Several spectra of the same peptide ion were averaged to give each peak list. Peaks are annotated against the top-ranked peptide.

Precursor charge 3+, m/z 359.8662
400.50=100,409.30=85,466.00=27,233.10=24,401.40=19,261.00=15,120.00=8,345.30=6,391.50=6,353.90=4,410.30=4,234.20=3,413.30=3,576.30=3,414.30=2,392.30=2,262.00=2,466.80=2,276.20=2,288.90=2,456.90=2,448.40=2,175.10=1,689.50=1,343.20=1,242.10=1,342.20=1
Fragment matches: {"y1 +R": 175.10, "y2 +T": 276.20, "y3 +H": 413.30, "y4 +Y": 576.30, "y5^2 +L": 345.30, "y6^2 +Q": 409.30, "y7^2 +L": 466.00, "b2 +FL": 261.00, "y6-H2O^2": 400.50, "a2": 233.10, "precursor-H2O^3": 353.90}
Assignment: FLQLYHTR
P(correct): 99%
PTMs: none
Elemental formula: C51H76N14O12
Explained intensity: 82%
Bond coverage: 7 of 7
Source protein: D-2-hydroxyglutarate dehydrogenase (ydiJ, P77748)
Residues: 696-703

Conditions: Taxon: Escherichia coli. Peptide fragmentation: CID. Low-resolution MS/MS; allow 0.5 m/z on fragment masses.